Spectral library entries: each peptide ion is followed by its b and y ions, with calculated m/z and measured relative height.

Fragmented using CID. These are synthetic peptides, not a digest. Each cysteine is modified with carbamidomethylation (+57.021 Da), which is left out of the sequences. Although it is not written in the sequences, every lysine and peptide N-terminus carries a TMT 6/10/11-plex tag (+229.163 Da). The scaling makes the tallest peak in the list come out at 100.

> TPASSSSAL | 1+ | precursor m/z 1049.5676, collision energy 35
331.218 11 b1
464.235 3 y5
499.308 14 b3
551.267 6 y6
586.340 16 b4
622.304 1 y7
673.372 16 b5
719.357 100 y8
760.404 23 b6
847.436 43 b7
918.473 67 b8

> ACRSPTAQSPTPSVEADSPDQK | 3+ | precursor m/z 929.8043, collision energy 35
301.207 2 b1
352.689 1 b4²⁺
358.711 3 y4²⁺
376.276 12 y1
402.227 2 y5²⁺
451.739 5 b6²⁺
461.238 1 b2
487.258 19 b7²⁺
495.259 1 y7²⁺
504.334 57 y2
551.287 11 b8²⁺
594.803 24 b9²⁺
617.339 5 b3
619.361 6 y3
643.330 5 b10²⁺
652.830 1 y10²⁺
693.854 32 b11²⁺
701.357 17 y11²⁺
704.371 4 b4
716.414 49 y4
742.380 3 b12²⁺
751.880 2 y12²⁺
785.896 22 b13²⁺
800.407 7 y13²⁺
801.424 7 b5
803.446 92 y5
835.430 36 b14²⁺
843.923 10 y14²⁺
899.951 46 b15²⁺
902.472 9 b6
907.952 34 y15²⁺
918.473 15 y6
935.470 4 b16²⁺
973.509 9 b7
989.510 29 y7
992.983 100 b17²⁺
993.995 6 y17²⁺
1036.499 38 b18²⁺
1042.521 2 y18²⁺
1085.026 2 b19²⁺
1086.037 3 y19²⁺
1101.567 18 b8
1118.553 25 y8
1142.539 68 b20²⁺
1164.087 2 y20²⁺
1188.599 21 b9
1206.569 6 b21²⁺
1217.621 6 y9
1244.103 6 y21²⁺
1285.652 1 b10
1304.653 6 y10
1386.700 18 b11
1401.706 21 y11
1502.754 4 y12
1599.806 5 y13
1669.853 1 b14
1686.838 2 y14
1885.934 1 y16
1984.960 2 b17

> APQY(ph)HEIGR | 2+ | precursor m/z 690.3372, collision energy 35
232.140 5 y2
301.207 45 b1
345.224 15 y3
398.260 1 b2
453.707 4 b5²⁺
474.267 13 y4
491.711 3 y7²⁺
518.229 28 b6²⁺
526.319 6 b3
540.237 25 y8²⁺
574.771 12 b7²⁺
603.281 17 b8²⁺
611.326 22 y5
769.348 8 b4
854.356 6 y6
906.407 10 b5
982.414 5 y7
1035.450 24 b6
1079.467 100 y8
1148.534 15 b7
1205.555 16 b8